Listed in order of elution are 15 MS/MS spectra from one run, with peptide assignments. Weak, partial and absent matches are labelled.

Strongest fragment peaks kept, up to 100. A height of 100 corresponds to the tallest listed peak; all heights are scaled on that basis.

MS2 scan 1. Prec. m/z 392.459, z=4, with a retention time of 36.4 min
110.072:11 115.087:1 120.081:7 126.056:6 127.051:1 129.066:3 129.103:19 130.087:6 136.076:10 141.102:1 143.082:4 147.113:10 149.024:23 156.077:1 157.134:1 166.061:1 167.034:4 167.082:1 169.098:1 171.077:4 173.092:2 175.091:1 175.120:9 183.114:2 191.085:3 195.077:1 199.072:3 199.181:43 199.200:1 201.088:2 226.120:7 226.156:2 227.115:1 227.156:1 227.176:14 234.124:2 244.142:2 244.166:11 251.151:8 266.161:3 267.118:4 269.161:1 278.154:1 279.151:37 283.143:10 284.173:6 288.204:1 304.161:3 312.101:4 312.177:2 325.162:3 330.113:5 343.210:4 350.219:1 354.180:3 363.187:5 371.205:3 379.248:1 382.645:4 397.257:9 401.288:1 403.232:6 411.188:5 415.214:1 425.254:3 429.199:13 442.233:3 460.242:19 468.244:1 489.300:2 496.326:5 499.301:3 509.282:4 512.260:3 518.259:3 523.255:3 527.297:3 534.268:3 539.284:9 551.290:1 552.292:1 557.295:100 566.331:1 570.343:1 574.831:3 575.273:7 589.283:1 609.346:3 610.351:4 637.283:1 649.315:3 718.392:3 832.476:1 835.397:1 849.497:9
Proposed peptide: ESMAGNKPANAVLHK
P(correct): 90%
Bonds covered: 8 of 14 | Protein: Chromodomain-helicase-DNA-binding protein 4 (Chd4, Q6PDQ2) | Species: Mus musculus
Peak identities:
immonium H: 110.072
y1-H2O: 129.103
y1-NH3: 130.087
y1: 147.113
b2-H2O: 199.072
y2-H2O: 266.161
y2: 284.173
b3-H2O: 330.113
y3-H2O: 379.248
y3: 397.257
y8(2+): 425.254
y9(2+): 489.300
y4: 496.326
y11(2+): 574.831
y12(2+): 610.351
y8-NH3: 832.476
y8: 849.497

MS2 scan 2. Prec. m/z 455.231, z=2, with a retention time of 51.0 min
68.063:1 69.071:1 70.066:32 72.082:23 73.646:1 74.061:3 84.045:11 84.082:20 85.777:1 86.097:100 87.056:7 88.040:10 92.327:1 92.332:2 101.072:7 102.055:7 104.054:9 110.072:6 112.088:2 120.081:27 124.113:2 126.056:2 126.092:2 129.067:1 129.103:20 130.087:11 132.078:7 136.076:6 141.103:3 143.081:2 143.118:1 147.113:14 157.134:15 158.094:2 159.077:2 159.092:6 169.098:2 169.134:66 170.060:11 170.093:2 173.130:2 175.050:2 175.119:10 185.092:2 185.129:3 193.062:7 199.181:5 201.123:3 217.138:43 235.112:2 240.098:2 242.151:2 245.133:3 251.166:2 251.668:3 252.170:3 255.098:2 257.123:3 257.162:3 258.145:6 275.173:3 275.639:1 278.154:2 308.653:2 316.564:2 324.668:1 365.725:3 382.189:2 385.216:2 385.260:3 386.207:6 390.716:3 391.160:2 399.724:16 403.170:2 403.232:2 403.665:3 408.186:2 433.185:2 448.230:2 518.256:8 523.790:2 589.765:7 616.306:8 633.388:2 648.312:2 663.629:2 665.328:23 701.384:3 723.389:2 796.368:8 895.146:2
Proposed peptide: LMFDQQK
P(correct): 99%
Bonds covered: 6 of 6 | Protein: 1-phosphatidylinositol 4,5-bisphosphate phosphodiesterase gamma-2 (Plcg2, Q8CIH5) | Species: Mus musculus
Peak identities:
immonium Q-NH3: 84.045
immonium K-NH3: 84.082
immonium L/I: 86.097
immonium D: 88.040
immonium Q: 101.072
immonium M: 104.054
immonium F: 120.081
y1-H2O: 129.103
y1-NH3: 130.087
y1: 147.113
a2: 217.138
b2: 245.133
y2-H2O: 257.162
y2-NH3: 258.145
y2: 275.173
y3-NH3: 386.207
internal-FDQ: 391.160
y3: 403.232
y4: 518.256
y5: 665.328
y6: 796.368

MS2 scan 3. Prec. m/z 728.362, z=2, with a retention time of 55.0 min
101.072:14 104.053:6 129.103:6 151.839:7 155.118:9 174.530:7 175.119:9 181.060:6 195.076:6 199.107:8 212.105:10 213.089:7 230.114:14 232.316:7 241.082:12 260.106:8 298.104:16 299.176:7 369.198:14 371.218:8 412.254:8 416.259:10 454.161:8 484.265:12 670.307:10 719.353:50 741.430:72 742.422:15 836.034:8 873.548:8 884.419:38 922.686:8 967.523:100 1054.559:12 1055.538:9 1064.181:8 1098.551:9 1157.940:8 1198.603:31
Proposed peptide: QEGSSPEPVEGLAR
P(correct): 90%
Bonds covered: 6 of 13 | Protein: Bcl-2-binding component 3 (Bbc3, Q99ML1) | Species: Mus musculus
Peak identities:
a1: 101.072
y1: 175.119
a2: 230.114
b2-NH3: 241.082
b3-NH3: 298.104
y7(2+): 371.218
y4: 416.259
y9(2+): 484.265
precursor-H2O(2+): 719.353
y7: 741.430
y9: 967.523
y10: 1054.559
y12: 1198.603

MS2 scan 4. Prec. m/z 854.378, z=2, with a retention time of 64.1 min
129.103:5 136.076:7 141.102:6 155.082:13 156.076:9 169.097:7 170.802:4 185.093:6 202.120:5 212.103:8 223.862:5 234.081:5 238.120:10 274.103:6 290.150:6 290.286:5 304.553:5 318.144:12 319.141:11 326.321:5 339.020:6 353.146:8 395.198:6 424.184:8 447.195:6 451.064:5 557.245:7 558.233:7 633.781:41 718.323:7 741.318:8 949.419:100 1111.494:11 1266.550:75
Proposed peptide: EGSPAPGYPNYQQYH
P(correct): 90%
Bonds covered: 6 of 14 | Protein: Mitochondrial import inner membrane translocase subunit Tim17-B (Timm17b, Q9Z0V7) | Species: Mus musculus
Peak identities:
immonium Y: 136.076
internal-PA-CO: 141.102
internal-PG: 155.082
y1: 156.076
internal-PA: 169.097
internal-SP: 185.093
internal-PN: 212.103
b3: 274.103
internal-PGY: 318.144
y2: 319.141
b4-H2O: 353.146
b5-H2O: 424.184
y3: 447.195
y4-H2O: 557.245
y4-NH3: 558.233
y10(2+): 633.781
b8-H2O: 741.318
y7: 949.419
y10: 1266.550

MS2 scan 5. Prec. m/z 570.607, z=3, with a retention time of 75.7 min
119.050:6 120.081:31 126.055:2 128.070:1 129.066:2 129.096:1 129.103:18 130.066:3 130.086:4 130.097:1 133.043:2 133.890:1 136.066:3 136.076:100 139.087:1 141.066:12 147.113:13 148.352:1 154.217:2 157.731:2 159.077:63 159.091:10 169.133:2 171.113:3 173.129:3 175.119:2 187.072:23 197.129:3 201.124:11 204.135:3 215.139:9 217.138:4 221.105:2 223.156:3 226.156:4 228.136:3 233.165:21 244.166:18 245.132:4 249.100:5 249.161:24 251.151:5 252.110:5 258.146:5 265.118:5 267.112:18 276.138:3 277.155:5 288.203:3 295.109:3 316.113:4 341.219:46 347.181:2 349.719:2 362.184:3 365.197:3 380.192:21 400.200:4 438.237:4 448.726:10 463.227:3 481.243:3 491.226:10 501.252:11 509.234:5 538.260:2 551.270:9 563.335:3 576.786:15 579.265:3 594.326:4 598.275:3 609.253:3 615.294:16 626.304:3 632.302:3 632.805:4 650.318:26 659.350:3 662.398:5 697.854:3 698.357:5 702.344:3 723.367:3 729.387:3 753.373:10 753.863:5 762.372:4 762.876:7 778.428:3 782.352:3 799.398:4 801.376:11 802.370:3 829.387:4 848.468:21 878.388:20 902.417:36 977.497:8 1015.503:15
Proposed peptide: DAEIEHITWNC(+57.02)PPK
P(correct): 99%
Bonds covered: 11 of 13 | Protein: Ly9 (Ly9, Q4VBG4) | Species: Mus musculus
Peak identities:
y1-H2O: 129.103
y1-NH3: 130.086
immonium C(cam): 133.043
y1: 147.113
a2: 159.077
immonium W: 159.091
y3(2+): 171.113
b2: 187.072
y2-H2O: 226.156
y2: 244.166
b3: 316.113
y3: 341.219
internal-IEH-H2O: 362.184
internal-IEH: 380.192
internal-EHIT: 481.243
y4: 501.252
internal-EIEH: 509.234
y9(2+): 576.786
y5: 615.294
y10-H2O(2+): 632.302
y10-H2O(2+) M+1: 632.805
y11(2+): 697.854
y11(2+) M+1: 698.357
y12-H2O(2+): 753.373
y12-NH3(2+): 753.863
y12(2+): 762.372
y12(2+) M+1: 762.876
b13(2+): 782.352
y6: 801.376
y7: 902.417
y8: 1015.503

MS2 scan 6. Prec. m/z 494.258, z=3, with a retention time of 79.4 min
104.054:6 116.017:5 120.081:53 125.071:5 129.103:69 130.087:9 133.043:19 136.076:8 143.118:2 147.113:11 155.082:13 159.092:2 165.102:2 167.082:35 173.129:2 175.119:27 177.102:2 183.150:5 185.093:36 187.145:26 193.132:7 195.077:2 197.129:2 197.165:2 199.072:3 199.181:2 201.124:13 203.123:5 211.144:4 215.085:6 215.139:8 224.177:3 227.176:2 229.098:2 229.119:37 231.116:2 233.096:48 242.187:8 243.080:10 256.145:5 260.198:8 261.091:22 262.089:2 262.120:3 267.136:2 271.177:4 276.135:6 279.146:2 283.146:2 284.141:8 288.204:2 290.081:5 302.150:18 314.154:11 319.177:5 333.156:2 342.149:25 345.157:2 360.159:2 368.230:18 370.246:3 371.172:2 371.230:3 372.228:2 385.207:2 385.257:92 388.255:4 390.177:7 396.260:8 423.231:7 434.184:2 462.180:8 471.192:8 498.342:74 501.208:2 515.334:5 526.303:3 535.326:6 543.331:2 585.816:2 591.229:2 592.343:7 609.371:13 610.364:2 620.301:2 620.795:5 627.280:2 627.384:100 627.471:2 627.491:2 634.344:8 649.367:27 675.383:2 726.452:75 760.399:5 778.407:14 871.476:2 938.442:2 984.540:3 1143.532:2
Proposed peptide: KIPGFC(+57.02)EGGFQIK
P(correct): 90%
Bonds covered: 10 of 12 | Protein: Serine incorporator 3 (Serinc3, Q9QZI9) | Species: Mus musculus
Peak identities:
immonium F: 120.081
y1-H2O: 129.103
y1-NH3: 130.087
immonium C(cam): 133.043
y1: 147.113
b2-H2O: 224.177
b2: 242.187
y2: 260.198
y3-H2O: 370.246
y3-NH3: 371.230
y3: 388.255
b4: 396.260
a5: 515.334
b5-NH3: 526.303
y4: 535.326
b5: 543.331
y5: 592.343
y11(2+): 620.301
y6: 649.367
y7-H2O: 760.399
y7: 778.407
y8: 938.442

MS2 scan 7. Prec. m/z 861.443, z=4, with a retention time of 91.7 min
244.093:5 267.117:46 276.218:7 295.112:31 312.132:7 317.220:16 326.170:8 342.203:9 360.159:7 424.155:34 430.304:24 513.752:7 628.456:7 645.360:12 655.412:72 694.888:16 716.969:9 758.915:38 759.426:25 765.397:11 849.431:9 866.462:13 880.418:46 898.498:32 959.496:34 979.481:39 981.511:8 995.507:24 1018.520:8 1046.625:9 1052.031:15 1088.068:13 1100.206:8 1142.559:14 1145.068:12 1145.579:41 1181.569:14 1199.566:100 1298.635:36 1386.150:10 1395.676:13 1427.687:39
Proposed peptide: RKPPVPLDWAEVQSQGEANADQQNEPQLGLK
P(correct): 90%
Bonds covered: 11 of 30 | Protein: SUMO-activating enzyme subunit 2 (Uba2, Q9Z1F9) | Species: Mus musculus
Peak identities:
y3: 317.220
internal-PLD: 326.170
y4: 430.304
b11(2+): 645.360
y6: 655.412
b12(2+): 694.888
b13(2+): 758.915
b15(2+): 866.462
y8: 898.498
b17(2+): 959.496
b19(2+): 1052.031
b21(2+): 1145.068
b25-NH3(2+): 1386.150
Likely co-fragmented peptide: YMEVGYVDNTEFVR/2 at m/z 861.40, with b2 295.112, b3 424.155, y7 880.418, y8 979.481, y10 1199.566, y11 1298.635, y12 1427.687

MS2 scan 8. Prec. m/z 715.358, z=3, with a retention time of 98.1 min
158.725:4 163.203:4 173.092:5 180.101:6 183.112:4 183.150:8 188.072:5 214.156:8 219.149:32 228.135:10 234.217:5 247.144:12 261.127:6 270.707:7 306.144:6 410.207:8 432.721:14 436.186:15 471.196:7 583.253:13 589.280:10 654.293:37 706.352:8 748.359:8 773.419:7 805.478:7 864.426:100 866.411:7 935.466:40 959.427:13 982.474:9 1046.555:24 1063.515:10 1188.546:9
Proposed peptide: FVYAGSNSGVVQAPLAFC(+57.02)EK
P(correct): 90%
Bonds covered: 9 of 19 | Protein: Semaphorin-4D (Sema4d, O09126) | Species: Mus musculus
Peak identities:
a2: 219.149
internal-VQ: 228.135
b2: 247.144
b3: 410.207
y7(2+): 432.721
y3: 436.186
y4: 583.253
internal-PLAFC(+57.02): 589.280
y5: 654.293
y7: 864.426
y8: 935.466
b10: 982.474
y9: 1063.515

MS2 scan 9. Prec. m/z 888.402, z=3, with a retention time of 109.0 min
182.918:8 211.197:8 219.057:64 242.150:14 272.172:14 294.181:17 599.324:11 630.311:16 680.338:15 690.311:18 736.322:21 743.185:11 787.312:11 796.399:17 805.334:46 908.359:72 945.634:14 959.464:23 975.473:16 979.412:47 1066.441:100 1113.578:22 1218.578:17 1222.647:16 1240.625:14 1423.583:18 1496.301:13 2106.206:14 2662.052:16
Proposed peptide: IQQYFPSNYVEDISAGDAEEMEK
P(correct): 90%
Bonds covered: 7 of 22 | Protein: 1-phosphatidylinositol 4,5-bisphosphate phosphodiesterase gamma-2 (Plcg2, Q8CIH5) | Species: Mus musculus
Peak identities:
b2: 242.150
b5: 680.338
internal-PSNYVE: 690.311
y6: 736.322
y8: 908.359
y9: 979.412
y10: 1066.441
y13: 1423.583

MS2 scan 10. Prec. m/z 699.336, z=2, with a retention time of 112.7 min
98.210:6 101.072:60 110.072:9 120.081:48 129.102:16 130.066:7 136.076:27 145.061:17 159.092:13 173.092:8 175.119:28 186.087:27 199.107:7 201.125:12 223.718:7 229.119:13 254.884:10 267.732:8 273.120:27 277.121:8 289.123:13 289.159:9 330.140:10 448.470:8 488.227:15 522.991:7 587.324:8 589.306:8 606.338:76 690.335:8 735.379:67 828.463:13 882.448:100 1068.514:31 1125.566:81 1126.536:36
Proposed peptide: SGQGWFEGLFNR
P(correct): 99%
Bonds covered: 8 of 11
Peak identities:
immonium Q: 101.072
immonium F: 120.081
b2: 145.061
immonium W: 159.092
y1: 175.119
internal-GQ: 186.087
b3: 273.120
internal-FE: 277.121
y2: 289.159
b4: 330.140
y5-NH3: 589.306
y5: 606.338
precursor-H2O(2+): 690.335
y6: 735.379
y7: 882.448

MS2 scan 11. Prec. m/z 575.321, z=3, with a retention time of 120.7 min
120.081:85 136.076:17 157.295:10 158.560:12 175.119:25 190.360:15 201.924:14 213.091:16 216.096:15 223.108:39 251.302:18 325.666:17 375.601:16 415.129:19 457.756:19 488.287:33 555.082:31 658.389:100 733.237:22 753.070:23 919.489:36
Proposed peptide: SYIITGGLGGFGLELAR
P(correct): 90%
Bonds covered: 4 of 16 | Protein: Fatty acid synthase (Fasn, P19096) | Species: Mus musculus
Peak identities:
immonium F: 120.081
immonium Y: 136.076
y1: 175.119
internal-TGG: 216.096
a2: 223.108
y4: 488.287
y6: 658.389
b10: 919.489

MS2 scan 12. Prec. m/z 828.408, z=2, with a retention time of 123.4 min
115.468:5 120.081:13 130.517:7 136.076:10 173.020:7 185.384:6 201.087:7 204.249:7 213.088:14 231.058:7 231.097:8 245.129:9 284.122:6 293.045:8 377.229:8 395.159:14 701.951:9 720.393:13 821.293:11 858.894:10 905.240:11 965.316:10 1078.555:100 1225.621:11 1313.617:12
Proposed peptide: EAETFPFNPFDLTK
P(correct): 90%
Bonds covered: 4 of 13 | Protein: Catalase (Cat, P24270) | Species: Mus musculus
Peak identities:
immonium F: 120.081
b2: 201.087
internal-ET-H2O: 213.088
internal-ET: 231.097
internal-FP: 245.129
y6: 720.393
y9: 1078.555
y10: 1225.621

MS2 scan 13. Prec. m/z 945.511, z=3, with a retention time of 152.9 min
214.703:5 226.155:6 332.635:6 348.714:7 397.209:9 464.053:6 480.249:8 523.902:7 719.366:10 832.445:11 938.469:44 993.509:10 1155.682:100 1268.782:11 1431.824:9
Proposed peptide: C(+57.02)GPKPPPGFPGLETMLPLLLTAVSEGR
P(correct): 60%
Peak identities:
internal-PK: 226.155
internal-PGLE: 397.209
y7: 719.366
y8: 832.445
b9: 938.469
b19-NH3(2+): 993.509
y11: 1155.682
y12: 1268.782

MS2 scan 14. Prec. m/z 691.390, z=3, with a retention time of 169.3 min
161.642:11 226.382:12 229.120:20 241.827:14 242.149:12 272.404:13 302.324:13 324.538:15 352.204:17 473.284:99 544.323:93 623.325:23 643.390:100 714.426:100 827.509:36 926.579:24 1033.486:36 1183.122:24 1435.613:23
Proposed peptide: LDELQEFSAIVLAVAGLQR
P(correct): 90%
Bonds covered: 8 of 18 | Protein: Porphobilinogen deaminase (Hmbs, P22907) | Species: Mus musculus
Peak identities:
b2: 229.120
internal-LQ: 242.149
y4: 473.284
y5: 544.323
y6: 643.390
y7: 714.426
y8: 827.509
y9: 926.579
b9: 1033.486

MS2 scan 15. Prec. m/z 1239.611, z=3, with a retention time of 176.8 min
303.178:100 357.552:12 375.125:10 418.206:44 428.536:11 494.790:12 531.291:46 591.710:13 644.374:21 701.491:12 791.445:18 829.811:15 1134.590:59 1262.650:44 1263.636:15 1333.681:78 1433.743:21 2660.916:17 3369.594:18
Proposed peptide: DEDYNAAVVQYLLLAEQGYEVAQSNAAFILDQR
P(correct): 90%
Bonds covered: 8 of 32 | Protein: Protein sel-1 homolog 1 (Sel1l, Q9Z2G6) | Species: Mus musculus
Peak identities:
y2: 303.178
y3: 418.206
y4: 531.291
y5: 644.374
y6: 791.445
y10: 1134.590
y11: 1262.650
y12: 1333.681

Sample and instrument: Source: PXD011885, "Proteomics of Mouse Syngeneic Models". Sampled organism(s): Mus musculus. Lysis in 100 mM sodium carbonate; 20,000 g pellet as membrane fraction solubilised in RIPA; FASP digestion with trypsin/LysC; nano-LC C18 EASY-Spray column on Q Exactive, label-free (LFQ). Sample details: strain: A20; tumor type: B cell lymphoma; extract: membrane-enriched fraction. Proteins were digested with trypsin. The measurements used Q Exactive as the mass spectrometer and HCD for fragmentation.